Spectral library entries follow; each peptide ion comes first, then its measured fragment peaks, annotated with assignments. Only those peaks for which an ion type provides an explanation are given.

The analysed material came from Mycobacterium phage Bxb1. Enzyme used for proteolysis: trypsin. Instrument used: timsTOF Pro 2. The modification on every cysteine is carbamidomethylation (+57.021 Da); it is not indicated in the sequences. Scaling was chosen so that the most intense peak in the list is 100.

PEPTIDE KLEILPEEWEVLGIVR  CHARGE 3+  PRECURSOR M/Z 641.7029
257.158/3[y2-NH3] 274.188/2[y2] 316.128/9[EW internal] 328.723/4[y6^2] 356.140/6[PEE internal] 356.216/2[LEI internal]
387.266/11[y3] 427.264/5[y4-NH3] 444.290/70[y4] 469.227/2[LPEE internal] 484.308/13[b4] 528.282/4[WEVL internal]
557.371/100[y5] 579.386/3[b5-H2O] 597.394/70[b5] 654.853/3[y11-H2O^2] 656.444/77[y6] 663.854/9[y11^2]
664.355/13[y11^2+i] 666.453/2[a6] 671.259/8[PEEWE internal] 683.861/6[b11^2] 694.450/2[b6] 740.418/3[b12^2]
785.482/45[y7] 823.483/15[b7] 924.539/3[a8] 952.530/34[b8] 971.565/8[y8] 1082.590/2[y9-H2O]
1100.590/2[y9] 1138.604/22[b9] 1211.633/2[y10-H2O] 1267.657/9[b10] 1366.709/3[b11] 1367.714/5[b11+i]
Est. probability: 0.99

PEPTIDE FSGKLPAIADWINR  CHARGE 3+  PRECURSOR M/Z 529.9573
272.132/8[y2-NH3] 274.118/4[b3-H2O] 286.150/3[y4-NH3^2] 289.160/9[y2] 351.198/5[b7^2] 386.237/5[SGKL internal]
402.245/22[y3] 420.221/3[b4] 505.314/6[a5] 523.951/7[prec-H2O^3] 524.292/6[prec-NH3^3] 528.289/4[y9^2]
533.310/11[b5] 571.293/3[y4-NH3] 588.322/84[y4] 630.359/3[b6] 673.401/6[a7] 677.387/18[y12^2]
685.331/5[y5-H2O] 701.393/100[b7] 703.348/64[y5] 707.380/4[b13^2] 720.901/6[y13^2] 721.409/11[y13^2+i]
757.357/5[y6-NH3] 774.386/74[y6] 796.476/4[b8-H2O] 814.473/28[b8] 887.464/7[y7] 1000.540/11[b10]
1037.550/3[y9-H2O] 1055.558/9[y9]
Est. probability: 0.99

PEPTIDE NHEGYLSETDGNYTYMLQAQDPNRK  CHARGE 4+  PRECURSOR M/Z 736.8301
318.128/8[SET internal] 357.661/9[b6^2] 392.169/32[b7-H2O^2] 412.182/9[AQDP internal] 456.691/27[b8-H2O^2] 465.700/11[b8^2]
507.719/11[b9-NH3^2] 509.242/12[TYML internal] 514.304/9[y4] 516.215/35[b9^2] 573.735/25[b10^2] 601.233/64[b5]
602.248/40[b11^2] 629.336/8[y5] 672.313/23[y17^3] 682.343/32[y11^2] 714.316/79[b6] 732.288/11[b13-NH3^2]
732.335/14[prec-H2O^4] 732.585/59[prec-NH3^4] 732.836/77[prec-NH3^4+i] 732.855/100[y12^2] 740.809/20[b13^2] 757.405/8[y6]
783.335/35[b7-H2O] 801.344/7[b7] 814.389/21[y13^2] 862.909/15[y14-NH3^2] 871.422/30[y14^2] 891.419/30[y15-NH3^2]
899.937/57[y15^2] 912.385/18[b8-H2O] 930.387/32[b8] 957.436/23[y16^2] 999.471/10[y17-NH3^2] 1007.952/24[y17^2]
1063.985/13[y18-NH3^2] 1106.995/11[y19-H2O^2] 1116.014/9[y19^2] 1116.508/15[y19^2+i]
Est. probability: 0.99